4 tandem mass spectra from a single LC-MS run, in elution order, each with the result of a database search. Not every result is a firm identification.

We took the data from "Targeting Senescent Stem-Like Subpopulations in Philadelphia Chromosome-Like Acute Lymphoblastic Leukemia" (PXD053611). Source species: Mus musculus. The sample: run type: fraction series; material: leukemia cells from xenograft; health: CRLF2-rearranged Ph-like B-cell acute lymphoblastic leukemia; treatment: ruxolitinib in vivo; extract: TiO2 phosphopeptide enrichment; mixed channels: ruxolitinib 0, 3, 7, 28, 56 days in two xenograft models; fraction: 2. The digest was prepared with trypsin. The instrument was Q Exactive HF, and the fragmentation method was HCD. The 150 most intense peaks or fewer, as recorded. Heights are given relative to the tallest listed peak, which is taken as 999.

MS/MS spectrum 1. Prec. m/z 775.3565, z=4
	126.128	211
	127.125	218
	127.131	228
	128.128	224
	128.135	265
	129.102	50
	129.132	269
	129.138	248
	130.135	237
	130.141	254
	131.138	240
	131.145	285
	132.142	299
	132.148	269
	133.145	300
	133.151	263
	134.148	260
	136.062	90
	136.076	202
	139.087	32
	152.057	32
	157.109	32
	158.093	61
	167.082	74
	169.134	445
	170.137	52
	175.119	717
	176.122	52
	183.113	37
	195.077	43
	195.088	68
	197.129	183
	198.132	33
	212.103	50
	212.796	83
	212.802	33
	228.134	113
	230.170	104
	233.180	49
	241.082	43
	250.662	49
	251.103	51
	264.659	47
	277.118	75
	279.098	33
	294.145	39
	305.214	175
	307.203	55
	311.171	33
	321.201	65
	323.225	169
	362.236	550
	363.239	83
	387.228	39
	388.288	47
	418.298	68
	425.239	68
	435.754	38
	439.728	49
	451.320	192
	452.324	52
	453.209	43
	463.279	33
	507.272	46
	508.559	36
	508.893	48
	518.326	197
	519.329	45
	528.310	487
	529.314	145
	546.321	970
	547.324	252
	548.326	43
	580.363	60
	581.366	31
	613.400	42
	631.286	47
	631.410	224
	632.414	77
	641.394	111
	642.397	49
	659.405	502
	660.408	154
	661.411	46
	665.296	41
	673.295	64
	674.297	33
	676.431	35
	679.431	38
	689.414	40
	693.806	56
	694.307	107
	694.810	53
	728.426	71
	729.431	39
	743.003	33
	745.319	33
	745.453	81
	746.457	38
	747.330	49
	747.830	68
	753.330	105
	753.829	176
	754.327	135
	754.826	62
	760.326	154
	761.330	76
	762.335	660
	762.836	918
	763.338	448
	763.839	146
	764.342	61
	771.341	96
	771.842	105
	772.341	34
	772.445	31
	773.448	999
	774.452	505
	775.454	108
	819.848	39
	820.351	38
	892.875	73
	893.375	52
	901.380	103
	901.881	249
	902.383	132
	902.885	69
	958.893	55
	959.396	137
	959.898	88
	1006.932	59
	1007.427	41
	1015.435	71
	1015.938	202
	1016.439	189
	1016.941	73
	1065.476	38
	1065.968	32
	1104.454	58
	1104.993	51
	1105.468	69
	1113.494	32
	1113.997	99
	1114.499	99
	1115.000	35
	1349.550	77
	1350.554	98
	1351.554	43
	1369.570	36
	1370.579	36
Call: [TMTpro]-GPSLNPVLDYDHGS[Phospho]RSQESGYYDR selected as M+2 (prob. 75%) / [TMTpro]-GPSLNPVLDYDHGSRS[Phospho]QESGYYDR selected as M+2 (prob. 20%)
These differ only in where the modification sits.
Labelled peaks for the leading candidate: y1 = 175.119 | y3 = 453.209 | y5 = 673.295 | y6 = 760.326 | y9 = 1104.454 | b1 = 362.236 | b3 = 546.321 | b4 = 659.405 | b5 = 773.448 | y1-H2O = 157.109 | y1-NH3 = 158.093 | y11-H3PO4^2+ = 665.296 | y12-H3PO4^2+ = 693.806 | y13-H3PO4^2+ = 762.335 | y14-H3PO4^2+ = 819.848 | y15-H3PO4^2+ = 901.380 | y16-H3PO4^2+ = 958.893 | y17-H3PO4^2+ = 1015.435 | y19-H3PO4^2+ = 1113.494 | b3-H2O = 528.310 | b4-H2O = 641.394 | a3 = 518.326 | a4 = 631.410 | a5 = 745.453 | internal PV-CO = 169.134 | internal HG = 195.088 | internal PV = 197.129 | internal NP = 212.103 | internal LN = 228.134 | internal DY-CO = 251.103 | internal DY = 279.098 | internal NPV = 311.171 | internal PVLD = 425.239 | imm Y = 136.076 | tag ion = 305.214 | tag reporter = 126.128 | tag reporter = 127.125 | tag reporter = 127.131 | tag reporter = 128.128 | tag reporter = 128.135 | tag reporter = 129.132 | tag reporter = 129.138 | tag reporter = 130.135 | tag reporter = 130.141 | tag reporter = 131.138 | tag reporter = 131.145 | tag reporter = 132.142 | tag reporter = 132.148 | tag reporter = 133.145 | tag reporter = 133.151 | tag reporter = 134.148 | internal PV-CO 13C = 170.137 | y1 13C = 176.122 | internal PV 13C = 198.132 | b1 13C = 363.239 | a3 13C = 519.329 | b3-H2O 13C = 529.314 | b3 13C = 547.324 | b3 13C2 = 548.326 | a4 13C = 632.414 | b4-H2O 13C = 642.397 | b4 13C = 660.408 | b4 13C2 = 661.411 | y5 13C = 674.297 | y12-H3PO4^2+ 13C = 694.307 | y12-H3PO4^2+ 13C2 = 694.810 | a5 13C = 746.457 | y6 13C = 761.330 | y13-H3PO4^2+ 13C = 762.836 | y13-H3PO4^2+ 13C2 = 763.338 | y13-H3PO4^2+ 13C3 = 763.839 | b5 13C = 774.452 | b5 13C2 = 775.454 | y14-H3PO4^2+ 13C = 820.351 | y15-H3PO4^2+ 13C = 901.881 | y15-H3PO4^2+ 13C2 = 902.383 | y15-H3PO4^2+ 13C3 = 902.885 | y16-H3PO4^2+ 13C = 959.396 | y16-H3PO4^2+ 13C2 = 959.898 | y17-H3PO4^2+ 13C = 1015.938 | y17-H3PO4^2+ 13C2 = 1016.439 | y17-H3PO4^2+ 13C3 = 1016.941 | y9 13C = 1105.468 | y19-H3PO4^2+ 13C = 1113.997 | y19-H3PO4^2+ 13C2 = 1114.499 | y19-H3PO4^2+ 13C3 = 1115.000

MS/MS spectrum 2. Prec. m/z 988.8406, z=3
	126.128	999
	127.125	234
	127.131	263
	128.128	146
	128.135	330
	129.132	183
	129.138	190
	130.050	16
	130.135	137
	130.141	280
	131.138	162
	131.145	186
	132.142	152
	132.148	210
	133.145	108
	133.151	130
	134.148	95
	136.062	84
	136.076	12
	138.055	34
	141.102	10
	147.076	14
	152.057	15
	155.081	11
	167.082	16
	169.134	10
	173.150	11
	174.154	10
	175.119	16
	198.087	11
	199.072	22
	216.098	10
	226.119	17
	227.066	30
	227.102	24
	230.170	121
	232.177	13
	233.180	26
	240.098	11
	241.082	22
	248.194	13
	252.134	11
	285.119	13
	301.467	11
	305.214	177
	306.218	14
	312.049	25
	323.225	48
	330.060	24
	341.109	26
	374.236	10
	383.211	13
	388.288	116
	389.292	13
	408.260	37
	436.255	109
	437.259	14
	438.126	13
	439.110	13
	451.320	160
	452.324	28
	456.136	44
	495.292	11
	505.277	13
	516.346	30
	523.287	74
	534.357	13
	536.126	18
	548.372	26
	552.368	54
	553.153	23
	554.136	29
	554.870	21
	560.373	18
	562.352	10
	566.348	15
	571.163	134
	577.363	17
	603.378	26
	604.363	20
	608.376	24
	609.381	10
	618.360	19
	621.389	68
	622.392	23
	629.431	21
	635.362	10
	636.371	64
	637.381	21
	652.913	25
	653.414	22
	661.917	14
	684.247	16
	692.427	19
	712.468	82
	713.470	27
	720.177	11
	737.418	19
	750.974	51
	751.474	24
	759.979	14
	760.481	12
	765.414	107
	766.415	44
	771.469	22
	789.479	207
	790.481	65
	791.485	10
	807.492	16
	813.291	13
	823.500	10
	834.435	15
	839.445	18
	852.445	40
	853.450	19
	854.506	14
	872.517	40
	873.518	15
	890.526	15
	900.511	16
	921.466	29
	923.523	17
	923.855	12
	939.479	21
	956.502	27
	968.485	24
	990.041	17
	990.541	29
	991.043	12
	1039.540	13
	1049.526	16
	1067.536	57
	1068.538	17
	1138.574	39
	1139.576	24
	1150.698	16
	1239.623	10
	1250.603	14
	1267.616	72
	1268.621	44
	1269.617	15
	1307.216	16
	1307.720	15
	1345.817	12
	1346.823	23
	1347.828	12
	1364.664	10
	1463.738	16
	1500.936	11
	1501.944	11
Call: [TMTpro]-MSLESSQAEPVK[TMTpro]T[Phospho]PAS[Phospho]TK[TMTpro] selected as M+1 (prob. 95%)
Molecular formula: C103[13C]21H212N24[15N]6O45P2S | Backbone bonds with an ion: 13 of 17 | Protein: Proliferation marker protein Ki-67 (Mki67, E9PVX6)
Labelled peaks: y1 = 451.320 | y2 = 552.368 | b1 = 436.255 | b2 = 523.287 | b3 = 636.371 | b4 = 765.414 | b5 = 852.445 | b6 = 939.479 | b7 = 1067.536 | b8 = 1138.574 | b9 = 1267.616 | b10 = 1364.664 | b11 = 1463.738 | y2-H2O = 534.357 | y3-H3PO4 = 621.389 | y4-H3PO4 = 692.427 | y5-H3PO4 = 789.479 | b2-H2O = 505.277 | b3-H2O = 618.360 | b5-H2O = 834.435 | b6-H2O = 921.466 | b7-H2O = 1049.526 | a1 = 408.260 | a2 = 495.292 | a3 = 608.376 | a4 = 737.418 | a7 = 1039.540 | a9 = 1239.623 | internal PVK[TMTpro] = 629.431 | tag ion = 305.214 | tag reporter = 126.128 | tag reporter = 127.125 | tag reporter = 127.131 | tag reporter = 128.128 | tag reporter = 128.135 | tag reporter = 129.132 | tag reporter = 129.138 | tag reporter = 130.135 | tag reporter = 130.141 | tag reporter = 131.138 | tag reporter = 131.145 | tag reporter = 132.142 | tag reporter = 132.148 | tag reporter = 133.145 | tag reporter = 133.151 | tag reporter = 134.148 | tag ion 13C = 306.218 | b1 13C = 437.259 | y1 13C = 452.324 | a3 13C = 609.381 | y3-H3PO4 13C = 622.392 | b4 13C = 766.415 | y5-H3PO4 13C = 790.481 | y5-H3PO4 13C2 = 791.485 | b5 13C = 853.450 | b7 13C = 1068.538 | b8 13C = 1139.576 | b9 13C = 1268.621 | b9 13C2 = 1269.617

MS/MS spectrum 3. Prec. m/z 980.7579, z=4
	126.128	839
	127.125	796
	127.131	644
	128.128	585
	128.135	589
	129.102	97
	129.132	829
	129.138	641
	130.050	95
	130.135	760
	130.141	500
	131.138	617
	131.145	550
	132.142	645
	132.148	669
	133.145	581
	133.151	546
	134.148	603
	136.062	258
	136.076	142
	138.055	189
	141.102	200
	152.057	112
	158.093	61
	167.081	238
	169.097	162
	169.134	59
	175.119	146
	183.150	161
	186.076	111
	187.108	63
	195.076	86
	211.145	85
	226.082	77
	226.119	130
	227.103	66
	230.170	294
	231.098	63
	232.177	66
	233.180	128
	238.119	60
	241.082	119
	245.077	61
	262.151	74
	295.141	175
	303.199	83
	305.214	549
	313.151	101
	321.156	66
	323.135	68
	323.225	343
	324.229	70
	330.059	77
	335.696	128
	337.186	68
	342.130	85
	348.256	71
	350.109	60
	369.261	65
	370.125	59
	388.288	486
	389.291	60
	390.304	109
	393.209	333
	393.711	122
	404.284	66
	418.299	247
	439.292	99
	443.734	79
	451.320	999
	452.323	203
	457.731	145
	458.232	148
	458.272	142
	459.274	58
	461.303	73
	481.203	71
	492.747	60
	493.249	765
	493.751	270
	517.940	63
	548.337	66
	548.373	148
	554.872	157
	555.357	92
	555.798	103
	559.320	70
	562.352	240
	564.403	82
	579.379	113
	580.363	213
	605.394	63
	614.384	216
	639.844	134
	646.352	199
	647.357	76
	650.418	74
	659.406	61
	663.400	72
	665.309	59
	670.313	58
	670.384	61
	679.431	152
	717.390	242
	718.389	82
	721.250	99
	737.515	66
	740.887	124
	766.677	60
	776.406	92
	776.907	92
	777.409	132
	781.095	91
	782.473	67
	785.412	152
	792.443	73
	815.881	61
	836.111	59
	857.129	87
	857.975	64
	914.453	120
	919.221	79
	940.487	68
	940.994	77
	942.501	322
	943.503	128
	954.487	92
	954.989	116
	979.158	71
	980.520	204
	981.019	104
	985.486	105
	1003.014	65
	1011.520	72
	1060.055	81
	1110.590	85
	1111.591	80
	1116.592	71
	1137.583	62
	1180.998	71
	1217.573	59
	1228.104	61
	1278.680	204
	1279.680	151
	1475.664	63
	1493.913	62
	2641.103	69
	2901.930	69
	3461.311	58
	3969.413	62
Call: [TMTpro]-LHDDEAMETEK[TMTpro]PLLPSQPAVS[Phospho]PQASTPVSR selected as M+1 (prob. 90%)
Molecular formula: C154[13C]14H275N40[15N]4O58PS | Backbone bonds with an ion: 16 of 29
Labelled peaks: y1 = 175.119 | y2 = 262.151 | y4 = 458.272 | y5 = 559.320 | y6 = 646.352 | y7 = 717.390 | y9 = 942.501 | b1 = 418.299 | b2 = 555.357 | b3 = 670.384 | b3^2+ = 335.696 | b4 = 785.412 | b4^2+ = 393.209 | b5 = 914.453 | b5^2+ = 457.731 | b6 = 985.486 | b6^2+ = 493.249 | b10 = 1475.664 | b11^2+ = 954.487 | b12^2+ = 1003.014 | y1-NH3 = 158.093 | y10-H3PO4 = 1011.520 | y11-H3PO4 = 1110.590 | y11-H3PO4^2+ = 555.798 | y13-H3PO4 = 1278.680 | y13-H3PO4^2+ = 639.844 | a1 = 390.304 | internal PSQ-H2O = 295.141 | internal PSQ = 313.151 | internal PLL = 324.229 | internal EK[TMTpro]P = 659.406 | internal TEK[TMTpro] = 663.400 | internal ETEK[TMTpro] = 792.443 | tag ion = 305.214 | tag reporter = 126.128 | tag reporter = 127.125 | tag reporter = 127.131 | tag reporter = 128.128 | tag reporter = 128.135 | tag reporter = 129.132 | tag reporter = 129.138 | tag reporter = 130.135 | tag reporter = 130.141 | tag reporter = 131.138 | tag reporter = 131.145 | tag reporter = 132.142 | tag reporter = 132.148 | tag reporter = 133.145 | tag reporter = 133.151 | tag reporter = 134.148 | b4^2+ 13C = 393.711 | b5^2+ 13C = 458.232 | y4 13C = 459.274 | b6^2+ 13C = 493.751 | y6 13C = 647.357 | y7 13C = 718.389 | y9 13C = 943.503 | b11^2+ 13C = 954.989 | y11-H3PO4 13C = 1111.591 | y13-H3PO4 13C = 1279.680

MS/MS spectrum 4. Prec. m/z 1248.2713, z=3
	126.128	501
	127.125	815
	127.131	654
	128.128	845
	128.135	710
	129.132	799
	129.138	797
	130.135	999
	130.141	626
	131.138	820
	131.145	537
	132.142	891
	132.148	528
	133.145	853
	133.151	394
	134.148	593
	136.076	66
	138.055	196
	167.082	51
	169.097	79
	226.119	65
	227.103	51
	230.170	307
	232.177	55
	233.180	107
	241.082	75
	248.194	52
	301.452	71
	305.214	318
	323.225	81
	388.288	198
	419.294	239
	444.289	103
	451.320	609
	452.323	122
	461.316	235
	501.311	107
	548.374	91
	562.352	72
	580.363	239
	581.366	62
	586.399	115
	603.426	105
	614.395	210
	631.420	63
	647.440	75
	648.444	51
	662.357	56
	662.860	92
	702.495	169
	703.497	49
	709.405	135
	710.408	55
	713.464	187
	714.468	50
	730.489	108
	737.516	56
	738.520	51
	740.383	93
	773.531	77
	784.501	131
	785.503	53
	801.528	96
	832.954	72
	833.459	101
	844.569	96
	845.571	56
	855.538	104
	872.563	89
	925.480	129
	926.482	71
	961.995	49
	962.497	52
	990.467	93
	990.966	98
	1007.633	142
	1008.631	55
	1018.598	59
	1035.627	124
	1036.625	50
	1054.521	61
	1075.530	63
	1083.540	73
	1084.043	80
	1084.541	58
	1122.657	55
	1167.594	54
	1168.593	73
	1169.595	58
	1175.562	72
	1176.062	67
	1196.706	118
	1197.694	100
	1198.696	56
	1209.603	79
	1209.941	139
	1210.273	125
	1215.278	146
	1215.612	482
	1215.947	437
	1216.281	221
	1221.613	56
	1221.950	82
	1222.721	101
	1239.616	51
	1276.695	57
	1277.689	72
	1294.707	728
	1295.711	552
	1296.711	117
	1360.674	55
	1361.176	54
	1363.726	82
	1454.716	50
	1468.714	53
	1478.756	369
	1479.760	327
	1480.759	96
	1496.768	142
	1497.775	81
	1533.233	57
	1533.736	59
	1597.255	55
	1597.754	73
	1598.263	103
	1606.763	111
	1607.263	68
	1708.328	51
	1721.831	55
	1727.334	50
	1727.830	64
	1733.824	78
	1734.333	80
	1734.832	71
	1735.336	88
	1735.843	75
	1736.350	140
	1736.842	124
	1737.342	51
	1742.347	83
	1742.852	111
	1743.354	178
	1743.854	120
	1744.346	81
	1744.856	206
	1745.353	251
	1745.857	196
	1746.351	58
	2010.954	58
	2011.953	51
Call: [TMTpro]-RGLVAAYSGDS[Phospho]DNEEELVERLESEEEK[TMTpro] selected as M+1 (prob. 99%)
Molecular formula: C142[13C]14H252N37[15N]4O62P | Backbone bonds with an ion: 17 of 26 | Protein: RNA-binding protein 5 (Rbm5, Q91YE7)
Labelled peaks: y1 = 451.320 | y2 = 580.363 | y3 = 709.405 | y5 = 925.480 | y6 = 1054.521 | y8^2+ = 662.357 | y11^2+ = 832.954 | y13^2+ = 961.995 | y15^2+ = 1083.540 | b1 = 461.316 | b3 = 631.420 | b4 = 730.489 | b5 = 801.528 | b6 = 872.563 | b7 = 1035.627 | b8 = 1122.657 | b10 = 1294.707 | y2-H2O = 562.352 | y17-H3PO4^2+ = 1175.562 | b2-NH3 = 501.311 | b3-NH3 = 614.395 | b4-NH3 = 713.464 | b5-NH3 = 784.501 | b6-NH3 = 855.538 | b7-NH3 = 1018.598 | b10-H2O = 1276.695 | b10-NH3 = 1277.689 | b11-H3PO4 = 1363.726 | b12-H3PO4 = 1478.756 | b14-H3PO4 = 1721.831 | b16-H3PO4^2+ = 990.467 | b26-H3PO4^2+ = 1597.255 | a3 = 603.426 | a4 = 702.495 | a5 = 773.531 | a6 = 844.569 | a7 = 1007.633 | prec-H3PO4^3+ = 1215.278 | imm Y = 136.076 | tag ion = 305.214 | tag reporter = 126.128 | tag reporter = 127.125 | tag reporter = 127.131 | tag reporter = 128.128 | tag reporter = 128.135 | tag reporter = 129.132 | tag reporter = 129.138 | tag reporter = 130.135 | tag reporter = 130.141 | tag reporter = 131.138 | tag reporter = 131.145 | tag reporter = 132.142 | tag reporter = 132.148 | tag reporter = 133.145 | tag reporter = 133.151 | tag reporter = 134.148 | y1 13C = 452.323 | y2 13C = 581.366 | y8^2+ 13C = 662.860 | a4 13C = 703.497 | y3 13C = 710.408 | b4-NH3 13C = 714.468 | b5-NH3 13C = 785.503 | y11^2+ 13C = 833.459 | a6 13C = 845.571 | y5 13C = 926.482 | y13^2+ 13C = 962.497 | b16-H3PO4^2+ 13C = 990.966 | a7 13C = 1008.631 | b7 13C = 1036.625 | y15^2+ 13C = 1084.043 | y15^2+ 13C2 = 1084.541 | y17-H3PO4^2+ 13C = 1176.062 | prec-H3PO4^3+ 13C = 1215.612 | prec-H3PO4^3+ 13C2 = 1215.947 | prec-H3PO4^3+ 13C3 = 1216.281 | b10 13C = 1295.711 | b10 13C2 = 1296.711 | b12-H3PO4 13C = 1479.760 | b12-H3PO4 13C2 = 1480.759 | b26-H3PO4^2+ 13C = 1597.754 | b26-H3PO4^2+ 13C2 = 1598.263